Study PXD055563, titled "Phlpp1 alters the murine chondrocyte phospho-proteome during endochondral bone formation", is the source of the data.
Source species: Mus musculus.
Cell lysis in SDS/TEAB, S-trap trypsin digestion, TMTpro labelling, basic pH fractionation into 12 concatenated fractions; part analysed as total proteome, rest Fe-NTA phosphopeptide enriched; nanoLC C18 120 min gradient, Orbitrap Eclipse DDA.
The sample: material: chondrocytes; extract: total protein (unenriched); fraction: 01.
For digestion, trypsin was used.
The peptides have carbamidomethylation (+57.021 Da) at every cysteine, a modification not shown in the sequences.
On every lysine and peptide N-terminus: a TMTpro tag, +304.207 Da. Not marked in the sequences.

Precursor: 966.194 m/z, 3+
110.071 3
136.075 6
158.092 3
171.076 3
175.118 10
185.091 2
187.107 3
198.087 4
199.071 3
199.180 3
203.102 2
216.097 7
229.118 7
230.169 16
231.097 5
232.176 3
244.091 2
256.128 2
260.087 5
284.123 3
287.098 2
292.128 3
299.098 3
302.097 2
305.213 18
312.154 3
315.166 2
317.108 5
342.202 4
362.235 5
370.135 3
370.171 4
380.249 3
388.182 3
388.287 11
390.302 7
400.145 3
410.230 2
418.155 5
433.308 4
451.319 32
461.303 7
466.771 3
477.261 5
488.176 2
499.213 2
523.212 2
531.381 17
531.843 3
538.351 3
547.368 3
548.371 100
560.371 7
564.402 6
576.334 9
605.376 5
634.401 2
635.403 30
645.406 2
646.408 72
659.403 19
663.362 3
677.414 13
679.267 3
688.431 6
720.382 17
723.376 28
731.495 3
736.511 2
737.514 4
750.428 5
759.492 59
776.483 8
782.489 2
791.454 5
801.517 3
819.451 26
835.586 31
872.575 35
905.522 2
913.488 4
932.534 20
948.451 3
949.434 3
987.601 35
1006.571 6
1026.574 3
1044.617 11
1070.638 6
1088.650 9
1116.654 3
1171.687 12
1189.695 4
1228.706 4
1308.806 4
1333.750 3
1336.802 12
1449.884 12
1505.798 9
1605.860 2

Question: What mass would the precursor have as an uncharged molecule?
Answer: That works out to 2895.560 Da: (m/z − 1.00728) × 3.

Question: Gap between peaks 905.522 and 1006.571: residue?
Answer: Gap: 101.049 | Match: threonine (T) | Residue mass: 101.048

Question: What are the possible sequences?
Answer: IIDIIDTTGSGDVNTATEVEPK
Conf.: 99%
Other contenders: none

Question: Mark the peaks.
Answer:
- 548.371: y2+
- 646.408: b3+
- 759.492: b4+
- 872.575: b5+
- 987.601: b6+
- 451.319: y1+
- 659.403: y3-H2O+
- 305.213: whole tag
- 531.381: b2+
- 677.414: y3+
- 1171.687: b8-H2O+
- 1088.650: b7+
- 1505.798: b12+
- 776.483: y4+
- 390.302: a1+
- 229.118: ID internal
- 216.097: NT internal
- 1006.571: y6+
- 1070.638: b7-H2O+
- 317.108: GSGD internal
- 231.097: TE internal
- 260.087: SGD internal
- 1228.706: b9-H2O+
- 198.087: NT-H2O internal
- 342.202: IDI internal
- 1189.695: b8+
- 433.308: y1-H2O+
- 1333.750: b10+
- 731.495: a4+
- 388.182: NTAT internal
- 315.166: VNT internal
- 203.102: TT internal
- 185.091: TT-H2O internal
- 905.522: y5+

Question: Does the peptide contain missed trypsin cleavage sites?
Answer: The peptide contains none.